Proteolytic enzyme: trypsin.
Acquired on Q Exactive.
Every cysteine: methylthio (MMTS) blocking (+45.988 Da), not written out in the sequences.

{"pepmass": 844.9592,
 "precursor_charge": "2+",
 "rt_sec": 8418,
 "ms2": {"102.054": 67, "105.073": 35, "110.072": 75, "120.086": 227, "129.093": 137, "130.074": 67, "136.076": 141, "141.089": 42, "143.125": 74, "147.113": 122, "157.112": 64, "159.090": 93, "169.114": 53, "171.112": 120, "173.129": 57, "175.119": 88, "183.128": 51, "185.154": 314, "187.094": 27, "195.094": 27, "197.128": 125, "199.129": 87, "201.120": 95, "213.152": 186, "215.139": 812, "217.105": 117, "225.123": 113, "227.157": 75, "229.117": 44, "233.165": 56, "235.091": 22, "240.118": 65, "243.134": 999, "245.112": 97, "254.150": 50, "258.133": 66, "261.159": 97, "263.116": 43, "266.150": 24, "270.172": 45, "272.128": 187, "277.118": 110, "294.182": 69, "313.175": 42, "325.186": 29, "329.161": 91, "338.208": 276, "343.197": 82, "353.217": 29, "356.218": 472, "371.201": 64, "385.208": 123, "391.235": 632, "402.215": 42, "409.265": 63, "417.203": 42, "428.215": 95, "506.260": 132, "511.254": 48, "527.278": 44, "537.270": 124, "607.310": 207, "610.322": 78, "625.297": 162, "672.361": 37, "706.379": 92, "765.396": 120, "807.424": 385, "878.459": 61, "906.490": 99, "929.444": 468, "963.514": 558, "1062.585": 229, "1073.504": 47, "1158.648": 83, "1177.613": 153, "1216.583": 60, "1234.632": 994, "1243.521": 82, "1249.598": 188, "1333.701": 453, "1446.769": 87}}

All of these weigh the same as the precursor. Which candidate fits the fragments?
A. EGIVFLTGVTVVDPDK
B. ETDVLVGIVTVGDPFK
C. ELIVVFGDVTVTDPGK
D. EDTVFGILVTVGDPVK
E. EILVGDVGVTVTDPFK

(E)

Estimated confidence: 99%
Fragment annotation:
243.134  b2
1234.632  y12
215.139  a2
391.235  y3
963.514  y9
356.218  b3
1333.701  y13
807.424  y7
338.208  b3-H2O
1062.585  y10
607.310  y5
1177.613  y11
506.260  y4
385.208  int LVGD
147.113  y1
225.123  b2-H2O
906.490  y8
706.379  y6
1446.769  y14
294.182  y2
102.054  a1